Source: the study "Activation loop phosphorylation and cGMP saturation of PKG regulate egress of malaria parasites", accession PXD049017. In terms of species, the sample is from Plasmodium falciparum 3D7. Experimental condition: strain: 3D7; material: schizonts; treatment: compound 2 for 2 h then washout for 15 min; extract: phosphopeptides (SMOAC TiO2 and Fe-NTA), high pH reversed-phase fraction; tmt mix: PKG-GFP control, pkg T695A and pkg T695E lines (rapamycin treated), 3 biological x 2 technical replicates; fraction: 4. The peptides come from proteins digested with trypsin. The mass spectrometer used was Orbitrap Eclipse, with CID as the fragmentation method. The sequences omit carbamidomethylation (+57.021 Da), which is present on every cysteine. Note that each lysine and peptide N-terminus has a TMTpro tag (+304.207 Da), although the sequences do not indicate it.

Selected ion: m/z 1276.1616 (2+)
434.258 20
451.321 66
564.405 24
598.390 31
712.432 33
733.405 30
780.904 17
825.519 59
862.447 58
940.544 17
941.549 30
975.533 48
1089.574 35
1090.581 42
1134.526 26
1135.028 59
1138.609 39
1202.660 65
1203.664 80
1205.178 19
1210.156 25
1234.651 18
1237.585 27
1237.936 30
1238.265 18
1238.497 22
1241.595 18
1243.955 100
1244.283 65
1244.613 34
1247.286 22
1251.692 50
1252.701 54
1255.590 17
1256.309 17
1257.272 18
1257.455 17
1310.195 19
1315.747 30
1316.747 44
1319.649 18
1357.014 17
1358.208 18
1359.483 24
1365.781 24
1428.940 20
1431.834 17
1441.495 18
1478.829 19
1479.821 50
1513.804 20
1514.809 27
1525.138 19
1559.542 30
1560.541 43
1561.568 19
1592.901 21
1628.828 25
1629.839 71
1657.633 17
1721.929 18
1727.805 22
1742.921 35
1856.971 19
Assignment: ELGEELNLLS(+79.97)EDINFK (high, 99%)
Elemental formula: C98[13C]14H182N21[15N]4O39P; Bond coverage: 12 of 15; Protein: Coatomer subunit beta, putative (PF3D7_1429800, Q8ILG6); Order not fixed by the main ion series: L2-E4, S10-E11
Peak identities:
434.258  b_1
451.321  y_1
598.390  y_2
712.432  y_3
733.405  b_4
825.519  y_4
862.447  b_5
940.544  y_5
975.533  b_6
1089.574  b_7
1090.581  b_7 M+1
1138.609  y_7-H3PO4
1202.660  b_8
1203.664  b_8 M+1
1251.692  y_8-H3PO4
1252.701  y_8-H3PO4 M+1
1315.747  b_9
1316.747  b_9 M+1
1478.829  y_10-H3PO4
1513.804  b_11-H3PO4
1514.809  b_11-H3PO4 M+1
1628.828  b_12-H3PO4